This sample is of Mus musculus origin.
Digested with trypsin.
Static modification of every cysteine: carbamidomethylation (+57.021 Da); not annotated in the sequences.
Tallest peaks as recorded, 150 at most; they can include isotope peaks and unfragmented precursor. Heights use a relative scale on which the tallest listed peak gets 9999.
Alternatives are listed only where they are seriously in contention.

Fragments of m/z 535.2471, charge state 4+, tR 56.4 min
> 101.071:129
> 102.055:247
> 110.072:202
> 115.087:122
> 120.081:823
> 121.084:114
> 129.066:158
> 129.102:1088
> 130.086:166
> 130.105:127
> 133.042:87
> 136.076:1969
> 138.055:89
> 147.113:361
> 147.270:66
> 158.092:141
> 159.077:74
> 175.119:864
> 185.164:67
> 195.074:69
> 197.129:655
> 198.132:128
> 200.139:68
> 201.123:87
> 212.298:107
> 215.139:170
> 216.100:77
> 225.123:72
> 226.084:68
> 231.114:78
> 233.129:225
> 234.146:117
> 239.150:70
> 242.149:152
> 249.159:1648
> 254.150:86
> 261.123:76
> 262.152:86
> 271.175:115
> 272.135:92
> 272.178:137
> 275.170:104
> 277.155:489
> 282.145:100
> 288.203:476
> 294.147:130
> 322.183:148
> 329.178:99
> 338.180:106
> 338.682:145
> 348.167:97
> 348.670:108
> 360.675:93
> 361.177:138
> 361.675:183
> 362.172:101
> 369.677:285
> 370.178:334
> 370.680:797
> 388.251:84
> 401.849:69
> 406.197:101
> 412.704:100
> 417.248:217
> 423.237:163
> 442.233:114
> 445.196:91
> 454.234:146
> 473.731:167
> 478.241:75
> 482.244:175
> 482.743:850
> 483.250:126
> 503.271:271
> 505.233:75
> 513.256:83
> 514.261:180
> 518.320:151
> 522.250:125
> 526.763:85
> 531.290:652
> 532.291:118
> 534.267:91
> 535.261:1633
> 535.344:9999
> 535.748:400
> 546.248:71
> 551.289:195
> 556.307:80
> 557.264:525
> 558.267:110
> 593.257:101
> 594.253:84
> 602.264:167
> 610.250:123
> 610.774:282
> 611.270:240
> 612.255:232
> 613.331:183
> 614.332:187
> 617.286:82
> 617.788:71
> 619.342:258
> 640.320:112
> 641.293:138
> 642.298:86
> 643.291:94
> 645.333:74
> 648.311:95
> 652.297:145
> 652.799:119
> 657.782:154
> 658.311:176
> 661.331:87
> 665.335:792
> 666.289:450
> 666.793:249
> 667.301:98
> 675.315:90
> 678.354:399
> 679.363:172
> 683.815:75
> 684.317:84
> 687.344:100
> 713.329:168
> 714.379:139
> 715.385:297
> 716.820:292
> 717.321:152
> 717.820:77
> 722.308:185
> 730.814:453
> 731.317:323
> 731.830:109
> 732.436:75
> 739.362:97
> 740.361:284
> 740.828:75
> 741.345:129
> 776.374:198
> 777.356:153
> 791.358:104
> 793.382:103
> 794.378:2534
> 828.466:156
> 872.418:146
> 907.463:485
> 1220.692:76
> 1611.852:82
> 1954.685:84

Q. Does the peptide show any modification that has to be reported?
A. Nope.

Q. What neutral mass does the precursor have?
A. The m/z less the proton mass (1.00728), all multiplied by 4, is 2136.959 Da.

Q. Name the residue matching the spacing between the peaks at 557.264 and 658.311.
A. Gap 101.047: threonine (T), residue mass 101.048.

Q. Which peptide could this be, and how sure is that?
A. VRDADTNDRCQEFNELR
How sure: 99%

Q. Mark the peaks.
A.
101.071  Q immonium
102.055  E immonium
120.081  b2-NH3++
133.042  C(cam) immonium
158.092  y1-NH3
175.119  y1
239.150  b2-NH3
271.175  y2-NH3
288.203  y2
401.849  b10+++
417.248  y3
442.233  b4
445.196  int RCQ
514.261  y4-NH3
522.250  b9++
531.290  y4
532.291  y4 iso1
557.264  b5
558.267  b5 iso1
593.257  b10-H2O++
602.264  b10++
617.286  y9-H2O++
617.788  y9-H2O++ iso1
641.293  b6-NH3
642.298  b6-NH3 iso1
657.782  b11-NH3++
658.311  b6
661.331  y5-NH3
666.289  b11++
666.793  b11++ iso1
667.301  b11++ iso2
678.354  y5
679.363  y5 iso1
683.815  y10++
684.317  y10++ iso1
713.329  precursor+++
722.308  b12-NH3++
730.814  b12++
731.317  b12++ iso1
731.830  y11-H2O++
740.828  y11++
791.358  y12++
Likely co-fragmented peptide: YLENQTFR [z=2] - b2 277.155, b3 406.197, y3 423.237, y5 665.335, y6 794.378, y7 907.463